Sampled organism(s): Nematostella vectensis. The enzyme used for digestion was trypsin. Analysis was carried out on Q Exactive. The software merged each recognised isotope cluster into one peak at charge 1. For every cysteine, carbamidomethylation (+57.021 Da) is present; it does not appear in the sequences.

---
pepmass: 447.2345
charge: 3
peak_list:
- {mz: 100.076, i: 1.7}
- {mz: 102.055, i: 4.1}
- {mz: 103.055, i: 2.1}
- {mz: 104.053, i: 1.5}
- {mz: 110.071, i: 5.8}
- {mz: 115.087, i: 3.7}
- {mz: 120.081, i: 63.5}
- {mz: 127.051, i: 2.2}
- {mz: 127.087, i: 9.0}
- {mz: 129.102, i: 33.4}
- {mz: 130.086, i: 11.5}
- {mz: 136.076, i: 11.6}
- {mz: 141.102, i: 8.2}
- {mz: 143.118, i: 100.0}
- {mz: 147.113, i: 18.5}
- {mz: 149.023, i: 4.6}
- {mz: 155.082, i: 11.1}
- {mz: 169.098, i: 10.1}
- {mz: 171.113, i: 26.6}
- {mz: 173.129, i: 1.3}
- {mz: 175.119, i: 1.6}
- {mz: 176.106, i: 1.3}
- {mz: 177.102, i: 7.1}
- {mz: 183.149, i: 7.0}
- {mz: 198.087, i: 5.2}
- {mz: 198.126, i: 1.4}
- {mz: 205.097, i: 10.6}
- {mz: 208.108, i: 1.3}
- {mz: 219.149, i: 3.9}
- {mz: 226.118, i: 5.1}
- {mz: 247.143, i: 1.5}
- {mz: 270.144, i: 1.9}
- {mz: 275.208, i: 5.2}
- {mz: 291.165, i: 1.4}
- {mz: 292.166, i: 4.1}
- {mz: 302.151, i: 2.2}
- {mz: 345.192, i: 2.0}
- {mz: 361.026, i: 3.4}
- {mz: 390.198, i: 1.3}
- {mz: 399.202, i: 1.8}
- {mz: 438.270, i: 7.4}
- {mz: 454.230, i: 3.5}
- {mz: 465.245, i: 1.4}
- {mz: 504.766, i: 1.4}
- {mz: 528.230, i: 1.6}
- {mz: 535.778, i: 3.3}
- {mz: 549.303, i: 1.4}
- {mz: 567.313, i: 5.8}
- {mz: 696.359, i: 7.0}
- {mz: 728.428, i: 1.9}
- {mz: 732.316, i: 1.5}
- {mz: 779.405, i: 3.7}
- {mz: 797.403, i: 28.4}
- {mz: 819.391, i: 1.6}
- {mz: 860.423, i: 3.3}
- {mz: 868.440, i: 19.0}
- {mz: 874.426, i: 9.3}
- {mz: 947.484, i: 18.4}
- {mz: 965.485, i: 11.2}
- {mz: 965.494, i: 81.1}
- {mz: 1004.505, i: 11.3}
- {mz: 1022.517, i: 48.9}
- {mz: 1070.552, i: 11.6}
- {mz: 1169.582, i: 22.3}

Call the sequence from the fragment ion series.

The precursor sits at m/z 447.2345 with charge 3+, so the neutral mass is 1338.682 Da.

y ions in order from the C-terminus, measured from water plus a proton (19.018):
y1 147.113: +128.095 = K
y2 275.208: +128.095 = K
y3 438.270: +163.062 = Y
y4 567.313: +129.043 = E
y5 696.359: +129.046 = E
y6 797.403: +101.044 = T
y7 868.440: +71.037 = A
y8 965.494: +97.054 = P
y9 1022.517: +57.023 = G
y10 1169.582: +147.065 = F
Step from the last y ion to MH+: 170.11 = possibly A + V, or G + L/I (order not shown)

The steps fix {170.11}FGPATEEYKK, where a mass stands for residues that they leave open.

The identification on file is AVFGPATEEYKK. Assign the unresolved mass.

170.11: AV, 170.106 by calculation
Peptide mass: 1338.682 Da (calculated).

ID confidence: 0.99
Explained peaks:
- y1, 147.11
- y2, 275.21
- y3, 438.27
- y4, 567.31
- y5, 696.36
- y6, 797.40
- y6(2+), 399.20
- y7, 868.44
- y8, 965.49
- y9, 1022.52
- y10, 1169.58
- b2, 171.11
- y1-18, 129.10
- y1-17, 130.09
- y4-18, 549.30
- y6-18(2+), 390.20
- y8-18, 947.48
- y9-18, 1004.51
- a2, 143.12
- internal GP-28, 127.09
- internal PA-28, 141.10
- internal GP, 155.08
- internal PA, 169.10
- internal FG-28, 177.10
- internal FG, 205.10
- internal VF-28, 219.15
- internal GPA, 226.12
- internal VF, 247.14
- internal PAT, 270.14
- internal YK, 292.17
- internal FGP, 302.15
- internal PATEE, 528.23
- immonium E, 102.06
- immonium F, 120.08
- immonium Y, 136.08